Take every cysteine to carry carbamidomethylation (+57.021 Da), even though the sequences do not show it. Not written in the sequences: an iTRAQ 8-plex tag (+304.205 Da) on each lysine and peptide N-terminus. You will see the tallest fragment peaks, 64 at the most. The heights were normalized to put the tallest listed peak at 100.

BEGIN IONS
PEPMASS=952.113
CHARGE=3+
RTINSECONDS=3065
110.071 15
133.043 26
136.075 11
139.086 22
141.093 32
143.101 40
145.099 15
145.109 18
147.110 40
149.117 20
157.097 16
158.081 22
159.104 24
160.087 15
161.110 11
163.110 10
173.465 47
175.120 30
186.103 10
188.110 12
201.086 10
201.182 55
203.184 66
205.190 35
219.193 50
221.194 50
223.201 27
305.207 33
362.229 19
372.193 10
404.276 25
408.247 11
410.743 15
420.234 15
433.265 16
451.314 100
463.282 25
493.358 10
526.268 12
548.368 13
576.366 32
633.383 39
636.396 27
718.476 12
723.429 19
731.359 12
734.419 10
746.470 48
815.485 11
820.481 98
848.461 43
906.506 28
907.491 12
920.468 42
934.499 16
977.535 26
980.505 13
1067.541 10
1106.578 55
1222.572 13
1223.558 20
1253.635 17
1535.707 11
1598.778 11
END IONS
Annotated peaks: 451.314 is y1, 636.396 is y3, 723.429 is y4, 820.481 is y5, 410.743 is y5++, 980.505 is y6, 1067.541 is y7, 362.229 is b1, 463.282 is b2, 576.366 is b3, 633.383 is b4, 746.470 is b5, 906.506 is b6, 977.535 is b7, 1106.578 is b8, 1253.635 is b9, 548.368 is a3, 718.476 is a5, 133.043 is Imm-C(cam)
Peptide candidates:
- GTIGLCAEFCSGDDSCPSGQK, 0.99
Mods: only the fixed ones
Elemental formula: C103[13C]14H188N32[15N]2O42S3
Monoisotopic mass: 2853.3193 Da
Bonds covered: 15 of 20
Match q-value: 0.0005
Measured neutral mass: 2853.317 Da

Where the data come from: In terms of species, the sample is from Sus scrofa domesticus. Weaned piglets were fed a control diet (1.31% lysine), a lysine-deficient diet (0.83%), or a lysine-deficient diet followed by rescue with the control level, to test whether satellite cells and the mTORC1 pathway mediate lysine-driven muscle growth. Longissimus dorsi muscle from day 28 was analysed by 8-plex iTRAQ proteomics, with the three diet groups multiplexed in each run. Conditions of this sample: run type: fraction series; strain: Duroc x Landrace x Large White crossbred; material: longissimus dorsi skeletal muscle; multiplexed diets: control (1.31% lysine), lysine deficiency (0.83% lysine), lysine rescue, pooled reference; fraction: 10. Enzyme used for proteolysis: trypsin. The instrument in this experiment was Orbitrap Fusion; ions were fragmented by HCD.